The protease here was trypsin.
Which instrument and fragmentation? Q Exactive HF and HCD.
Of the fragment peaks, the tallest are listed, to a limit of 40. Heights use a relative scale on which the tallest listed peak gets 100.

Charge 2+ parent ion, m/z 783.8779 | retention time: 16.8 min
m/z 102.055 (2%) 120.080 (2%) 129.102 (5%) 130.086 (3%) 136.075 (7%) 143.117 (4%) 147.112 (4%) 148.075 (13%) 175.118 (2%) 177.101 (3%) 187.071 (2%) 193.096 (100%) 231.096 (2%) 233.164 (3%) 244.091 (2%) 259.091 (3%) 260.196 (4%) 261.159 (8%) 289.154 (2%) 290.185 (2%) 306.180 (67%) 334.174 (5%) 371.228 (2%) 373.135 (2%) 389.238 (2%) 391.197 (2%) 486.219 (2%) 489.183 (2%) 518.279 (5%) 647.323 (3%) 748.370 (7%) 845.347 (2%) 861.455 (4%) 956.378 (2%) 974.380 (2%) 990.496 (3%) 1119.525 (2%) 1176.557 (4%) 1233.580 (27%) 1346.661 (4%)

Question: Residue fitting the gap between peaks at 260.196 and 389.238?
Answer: Taking the difference yields 129.042, in agreement with glutamate (E), residue mass 129.043.

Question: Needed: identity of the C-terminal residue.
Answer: K (lysine).

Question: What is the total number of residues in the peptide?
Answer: The peptide has 13 residues.

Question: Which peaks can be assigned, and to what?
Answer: y(1) = 147.112; y(2) = 260.196; y(3) = 389.238; y(4) = 518.279; y(5) = 647.323; y(6) = 748.370; y(7) = 861.455; y(8) = 990.496; y(10) = 1176.557; y(11) = 1233.580; y(12) = 1346.661; b(2) = 334.174; b(3) = 391.197; y(1)-H2O = 129.102; y(1)-NH3 = 130.086; y(3)-H2O = 371.228; a(1) = 193.096; a(2) = 306.180; internal GE = 187.071; internal TE = 231.096; internal GGE = 244.091; internal EE = 259.091; internal GGEE = 373.135; internal TEEE = 489.183; imm(E) = 102.055; imm(Y) = 136.075

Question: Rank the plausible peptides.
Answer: (+57.02)-YLGGEELTEEEIK (prob. 85%)

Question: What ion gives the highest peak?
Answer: That peak, m/z 193.096, is a(1): the first residue (Y), charge 1+, minus CO.